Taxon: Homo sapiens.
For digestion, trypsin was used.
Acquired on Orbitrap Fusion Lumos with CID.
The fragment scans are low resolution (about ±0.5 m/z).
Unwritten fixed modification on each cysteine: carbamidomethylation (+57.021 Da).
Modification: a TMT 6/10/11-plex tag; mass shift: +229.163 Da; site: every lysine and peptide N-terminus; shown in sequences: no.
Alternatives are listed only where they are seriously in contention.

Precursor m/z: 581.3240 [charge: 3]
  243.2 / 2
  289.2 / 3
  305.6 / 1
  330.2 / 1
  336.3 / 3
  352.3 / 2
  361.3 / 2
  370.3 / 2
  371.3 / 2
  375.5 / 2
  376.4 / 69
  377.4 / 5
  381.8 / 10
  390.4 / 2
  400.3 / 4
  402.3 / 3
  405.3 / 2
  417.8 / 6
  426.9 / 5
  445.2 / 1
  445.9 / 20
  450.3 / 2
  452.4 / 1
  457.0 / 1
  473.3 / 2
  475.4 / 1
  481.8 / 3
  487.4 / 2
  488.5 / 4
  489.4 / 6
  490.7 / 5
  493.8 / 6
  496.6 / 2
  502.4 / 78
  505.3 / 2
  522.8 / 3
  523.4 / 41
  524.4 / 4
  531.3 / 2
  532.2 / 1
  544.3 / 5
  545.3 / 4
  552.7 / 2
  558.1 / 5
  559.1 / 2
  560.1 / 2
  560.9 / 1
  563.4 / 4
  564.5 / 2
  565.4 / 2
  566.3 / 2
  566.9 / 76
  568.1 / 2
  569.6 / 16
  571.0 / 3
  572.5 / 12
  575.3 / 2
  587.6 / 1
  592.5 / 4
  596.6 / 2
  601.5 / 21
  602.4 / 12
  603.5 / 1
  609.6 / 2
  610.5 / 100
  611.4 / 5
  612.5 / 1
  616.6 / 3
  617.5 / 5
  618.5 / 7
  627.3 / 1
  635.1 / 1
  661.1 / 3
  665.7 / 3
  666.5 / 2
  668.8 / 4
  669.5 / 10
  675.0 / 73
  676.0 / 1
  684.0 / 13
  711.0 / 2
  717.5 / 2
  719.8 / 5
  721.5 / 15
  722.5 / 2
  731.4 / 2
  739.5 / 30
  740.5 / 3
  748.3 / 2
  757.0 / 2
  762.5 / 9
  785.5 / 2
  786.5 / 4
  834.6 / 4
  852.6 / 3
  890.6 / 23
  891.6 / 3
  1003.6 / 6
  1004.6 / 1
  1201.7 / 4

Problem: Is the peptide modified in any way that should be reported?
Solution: No.

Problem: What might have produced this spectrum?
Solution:
1) TASLCQLESFK [99%]

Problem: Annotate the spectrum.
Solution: {"370.3": "y4^2", "376.4": "y1", "377.4": "y1 M+1", "381.8": "b5^2", "402.3": "b2", "426.9": "y5^2", "445.9": "b6^2", "489.4": "b3", "502.4": "b7^2", "523.4": "y2", "524.4": "y2 M+1", "566.9": "b8^2", "571.0": "y7^2", "592.5": "y3-H2O", "601.5": "b9-H2O^2", "610.5": "y3", "611.4": "y3 M+1", "675.0": "b10-H2O^2", "684.0": "b10^2", "721.5": "y4-H2O", "722.5": "y4-H2O M+1", "739.5": "y4", "740.5": "y4 M+1", "762.5": "b5", "834.6": "y5-H2O", "852.6": "y5", "890.6": "b6", "891.6": "b6 M+1", "1003.6": "b7", "1004.6": "b7 M+1", "1201.7": "b9-H2O"}

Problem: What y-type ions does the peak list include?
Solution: y1, y2, y3, y4, y5 and y7.

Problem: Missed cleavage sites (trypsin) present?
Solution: None.

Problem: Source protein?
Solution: Tumor protein p63-regulated gene 1-like protein (TPRG1L, Q5T0D9), residues 203 to 213.